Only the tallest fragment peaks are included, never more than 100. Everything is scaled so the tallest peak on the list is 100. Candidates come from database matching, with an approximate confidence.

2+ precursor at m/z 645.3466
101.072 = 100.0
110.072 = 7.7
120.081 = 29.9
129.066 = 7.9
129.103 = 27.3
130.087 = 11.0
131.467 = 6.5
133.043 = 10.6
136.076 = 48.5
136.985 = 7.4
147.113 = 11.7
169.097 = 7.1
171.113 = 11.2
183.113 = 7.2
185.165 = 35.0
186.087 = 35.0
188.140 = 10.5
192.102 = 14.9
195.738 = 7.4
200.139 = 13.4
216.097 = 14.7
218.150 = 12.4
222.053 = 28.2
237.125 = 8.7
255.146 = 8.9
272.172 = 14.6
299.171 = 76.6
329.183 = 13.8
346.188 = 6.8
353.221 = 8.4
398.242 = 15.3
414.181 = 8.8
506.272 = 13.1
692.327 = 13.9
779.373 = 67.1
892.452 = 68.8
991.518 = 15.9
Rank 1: LGQVLSGEYAPR [almost certain, 99%]
Mods: none
Molecular formula: C57H92N16O18
Calculated monoisotopic mass: 1288.6776 Da
Precursor mass error: +0.8 ppm
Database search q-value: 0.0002
Protein match: Uncharacterized protein (SMACR_06658, A0A8S8ZRD2)
Organism: Sordaria macrospora
Precursor neutral mass: 1288.679 Da
Residues the ladder does not order: L1-G2, G7-E8, Y9-A10, P11-R12
Ions assigned: 101.072 [imm(Q)], 299.171 [b3], 892.452 [y8], 779.373 [y7], 136.076 [imm(Y)], 186.087 [int(GQ)], 991.518 [y9], 398.242 [b4], 272.172 [y2], 692.327 [y6], 506.272 [y4], 171.113 [b2], 255.146 [y2-NH3], 169.097 [int(AP)]

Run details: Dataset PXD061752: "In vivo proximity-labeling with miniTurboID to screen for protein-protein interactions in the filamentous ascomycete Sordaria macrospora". Sample organism: Sordaria macrospora. Mycelium grown 3 days in BMM, biotin pulse; lysis, Strep-Tactin affinity capture of biotinylated proteins, SDS-PAGE, in-gel trypsin digestion, C18 StageTips; nanoLC C18 on Q Exactive HF, data-dependent top10 HCD; MaxQuant LFQ. Conditions of this sample: material: mycelium, biotin affinity-enriched proteins; medium: Biomalt maize medium. Enzyme used for proteolysis: trypsin. Instrument = Q Exactive HF. Charge deconvolution was applied to those fragments whose charge was readable.